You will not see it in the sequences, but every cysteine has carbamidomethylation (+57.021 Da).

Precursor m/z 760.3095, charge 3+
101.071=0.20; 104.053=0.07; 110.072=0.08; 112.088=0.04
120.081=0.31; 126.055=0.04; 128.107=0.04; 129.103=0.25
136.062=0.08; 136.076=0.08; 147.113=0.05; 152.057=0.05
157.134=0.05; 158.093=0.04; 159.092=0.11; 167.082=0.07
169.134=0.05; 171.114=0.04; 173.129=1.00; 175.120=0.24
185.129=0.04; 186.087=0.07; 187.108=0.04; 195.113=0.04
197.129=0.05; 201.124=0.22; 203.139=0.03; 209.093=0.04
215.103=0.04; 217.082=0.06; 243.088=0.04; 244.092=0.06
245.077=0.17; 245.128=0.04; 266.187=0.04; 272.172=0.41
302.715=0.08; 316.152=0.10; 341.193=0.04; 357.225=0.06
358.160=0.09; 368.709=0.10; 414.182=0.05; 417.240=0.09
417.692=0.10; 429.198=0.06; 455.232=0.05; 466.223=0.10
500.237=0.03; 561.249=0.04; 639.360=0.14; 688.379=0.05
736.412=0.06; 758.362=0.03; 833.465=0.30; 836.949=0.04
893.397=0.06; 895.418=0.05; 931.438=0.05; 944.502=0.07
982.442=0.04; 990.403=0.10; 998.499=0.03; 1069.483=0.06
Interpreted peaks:
173.129	a2
272.172	y2
120.081	imm. F
175.120	y1
201.124	b2
101.071	imm. Q
245.077	int DE
159.092	imm. W
316.152	b3
358.160	int DEL
110.072	imm. H
217.082	int DE-CO
429.198	int DELA
157.134	int LA-CO
455.232	y4-H3PO4
158.093	y1-NH3
187.108	int VD-CO
341.193	y3-H3PO4
215.103	int VD
185.129	int LA
112.088	imm. R-NH3
Suggested sequence: TVDELAAWQSSHS[Phospho]SFNS[Phospho]PR (25%) / TVDELAAWQSSHSS[Phospho]FNS[Phospho]PR (25%) / TVDELAAWQSS[Phospho]HSSFNS[Phospho]PR (15%) / TVDELAAWQS[Phospho]SHSSFNS[Phospho]PR (15%)
Organism: Neurospora crassa

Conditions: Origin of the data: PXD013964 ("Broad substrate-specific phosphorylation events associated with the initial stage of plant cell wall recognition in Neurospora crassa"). Sample from Neurospora crassa. Recorded for this sample: strain: FGSC 2489; genotype: wild type; medium: Vogel's salts, pre-grown on 2% sucrose; treatment: D-xylose; dose: 2 mM; time: 2 minute; extract: IMAC phosphopeptide enrichment. Digested with trypsin. Note that the instrument was Q Exactive.